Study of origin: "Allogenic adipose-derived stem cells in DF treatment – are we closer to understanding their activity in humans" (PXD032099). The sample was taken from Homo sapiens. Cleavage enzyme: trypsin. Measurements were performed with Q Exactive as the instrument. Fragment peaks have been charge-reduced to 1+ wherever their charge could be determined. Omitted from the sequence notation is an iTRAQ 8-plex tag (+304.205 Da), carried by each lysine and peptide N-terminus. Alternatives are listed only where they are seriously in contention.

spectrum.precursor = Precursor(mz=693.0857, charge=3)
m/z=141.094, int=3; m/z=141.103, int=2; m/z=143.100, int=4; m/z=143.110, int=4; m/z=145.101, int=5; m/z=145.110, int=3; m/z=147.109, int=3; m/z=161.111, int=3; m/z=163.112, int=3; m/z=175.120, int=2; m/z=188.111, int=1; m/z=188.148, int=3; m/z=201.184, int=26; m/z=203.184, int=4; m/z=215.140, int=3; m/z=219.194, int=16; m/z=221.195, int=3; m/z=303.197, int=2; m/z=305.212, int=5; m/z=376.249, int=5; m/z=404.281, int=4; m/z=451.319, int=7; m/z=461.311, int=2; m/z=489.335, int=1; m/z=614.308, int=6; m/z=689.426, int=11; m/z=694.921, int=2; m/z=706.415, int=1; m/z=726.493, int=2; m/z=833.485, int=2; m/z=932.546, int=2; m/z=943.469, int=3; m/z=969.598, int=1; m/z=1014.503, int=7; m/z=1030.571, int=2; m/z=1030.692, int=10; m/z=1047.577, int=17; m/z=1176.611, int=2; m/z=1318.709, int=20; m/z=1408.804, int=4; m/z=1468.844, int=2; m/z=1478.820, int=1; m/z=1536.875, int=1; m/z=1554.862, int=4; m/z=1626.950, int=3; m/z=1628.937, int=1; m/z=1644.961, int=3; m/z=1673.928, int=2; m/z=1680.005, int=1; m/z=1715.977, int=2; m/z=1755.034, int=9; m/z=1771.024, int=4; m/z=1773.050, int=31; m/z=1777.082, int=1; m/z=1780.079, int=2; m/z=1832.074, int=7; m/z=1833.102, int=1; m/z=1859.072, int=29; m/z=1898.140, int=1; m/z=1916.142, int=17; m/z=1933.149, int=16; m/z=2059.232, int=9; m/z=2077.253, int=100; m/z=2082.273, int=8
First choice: RLDGSVDFKK
Est. probability: 90%
Modifications: only the fixed ones
Molecular formula: C72[13C]21H157N24[15N]3O25
Calculated mass: 2076.2460 Da
Mass error: -5.1 ppm
Intensity explained: 35%
Bond coverage: 6 of 9
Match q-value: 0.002
Species: Homo sapiens
Precursor neutral mass: 2076.235 Da
Assignments: 305.212 (tag ion) | 451.319 (y1) | 461.311 (b1) | 689.426 (b3) | 694.921 (y7++) | 833.485 (b5) | 932.546 (b6) | 1030.692 (y3) | 1047.577 (b7) | 1626.950 (b9) | 2077.253 (parent)